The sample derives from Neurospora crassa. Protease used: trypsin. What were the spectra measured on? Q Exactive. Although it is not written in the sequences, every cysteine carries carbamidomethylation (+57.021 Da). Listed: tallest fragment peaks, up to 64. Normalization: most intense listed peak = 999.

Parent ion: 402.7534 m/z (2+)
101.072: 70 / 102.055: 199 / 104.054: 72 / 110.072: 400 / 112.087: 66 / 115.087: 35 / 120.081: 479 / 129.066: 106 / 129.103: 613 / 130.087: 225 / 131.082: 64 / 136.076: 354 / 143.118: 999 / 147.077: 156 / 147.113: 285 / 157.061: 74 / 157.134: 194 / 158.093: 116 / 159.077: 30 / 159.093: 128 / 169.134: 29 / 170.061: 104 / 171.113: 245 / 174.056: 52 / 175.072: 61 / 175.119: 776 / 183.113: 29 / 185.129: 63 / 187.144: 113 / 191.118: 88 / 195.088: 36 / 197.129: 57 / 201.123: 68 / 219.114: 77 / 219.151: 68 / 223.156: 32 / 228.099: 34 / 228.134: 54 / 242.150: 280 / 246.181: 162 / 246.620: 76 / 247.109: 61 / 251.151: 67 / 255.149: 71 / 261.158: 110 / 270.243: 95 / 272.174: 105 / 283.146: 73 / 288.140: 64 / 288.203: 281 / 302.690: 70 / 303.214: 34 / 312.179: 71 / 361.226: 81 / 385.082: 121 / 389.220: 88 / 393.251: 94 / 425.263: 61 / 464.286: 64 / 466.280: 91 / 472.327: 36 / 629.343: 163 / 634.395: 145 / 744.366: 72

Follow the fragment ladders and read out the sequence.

Charge 2+ and m/z 402.7534 put the neutral mass of the precursor at 803.492 Da.

Series: y; read from: C-terminus; start: water plus a proton (19.018):
y1 147.113: +128.095 = K
y2 246.181: +99.068 = V
y3 393.251: +147.070 = F
y4 464.286: +71.035 = A
y6 634.395: +170.109 = maybe A + V, or G + L/I; order not shown
Step from the last y ion to MH+: 170.10 = maybe A + V, or G + L/I; order not shown

The b series goes from the N-terminus, and its starting value is a proton (1.007):
b2 171.113: +170.106 = maybe A + V, or G + L/I; order not shown
b3 228.134: +57.021 = G

Between the cleavages of b 228.134 and y 464.286, by the precursor mass: 113.09 = L/I

Together the steps give [gap 170.106]GLAFVK, with each open stretch written as its mass. Any L could be I.

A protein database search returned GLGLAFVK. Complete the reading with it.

170.106 Da is GL, whose residues add up to 170.106.
Its calculated mass is 803.491 Da, and the precursor gives 803.492.

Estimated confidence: 0.99
Ion assignments: Imm-F = 120.081; y1-H2O = 129.103; y1-NH3 = 130.087; a2 = 143.118; y1 = 147.113; b2 = 171.113; b3 = 228.134; internal GLA = 242.150; y2 = 246.181; internal GLAF = 389.220; y3 = 393.251; y4 = 464.286; y6 = 634.395